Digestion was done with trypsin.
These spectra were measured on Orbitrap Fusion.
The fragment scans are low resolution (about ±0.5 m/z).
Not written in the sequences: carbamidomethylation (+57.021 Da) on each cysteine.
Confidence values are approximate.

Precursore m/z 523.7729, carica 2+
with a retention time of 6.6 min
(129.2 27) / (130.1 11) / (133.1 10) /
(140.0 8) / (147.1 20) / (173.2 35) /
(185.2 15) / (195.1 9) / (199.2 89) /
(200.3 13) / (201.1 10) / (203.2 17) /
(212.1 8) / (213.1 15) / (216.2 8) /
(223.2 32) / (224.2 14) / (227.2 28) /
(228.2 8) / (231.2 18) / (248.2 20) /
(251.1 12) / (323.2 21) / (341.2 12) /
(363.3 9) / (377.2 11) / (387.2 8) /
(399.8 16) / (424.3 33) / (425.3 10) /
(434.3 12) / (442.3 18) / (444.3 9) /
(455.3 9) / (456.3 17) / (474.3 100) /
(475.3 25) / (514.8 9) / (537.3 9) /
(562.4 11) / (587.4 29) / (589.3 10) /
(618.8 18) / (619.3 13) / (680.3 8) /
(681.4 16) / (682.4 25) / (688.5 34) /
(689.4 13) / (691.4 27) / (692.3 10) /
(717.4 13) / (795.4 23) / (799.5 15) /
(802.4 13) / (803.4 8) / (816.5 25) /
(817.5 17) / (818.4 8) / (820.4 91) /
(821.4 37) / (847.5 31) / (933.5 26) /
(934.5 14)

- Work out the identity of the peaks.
  y7 at 820.4, a2 at 199.2, y7+i at 821.4, b2 at 227.2, y6 at 691.4, y1-H2O at 129.2, y8 at 933.5, y2 at 248.2, y1 at 147.1, y2-NH3 at 231.2, b7 at 799.5, y8+i at 934.5, y7-H2O at 802.4, y4 at 434.3, y5 at 562.4, y6+i at 692.3, y3 at 363.3, parent-H2O^2 at 514.8

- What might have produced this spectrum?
  LLEEQADTK [99%]

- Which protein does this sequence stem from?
  A-type ATP synthase subunit I (Nmar_1693, A9A2R2), residues 115 to 123.

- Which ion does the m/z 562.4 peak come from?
  m/z 562.4 is assigned as y5, that is, the last 5 residues (QADTK), charge 1+.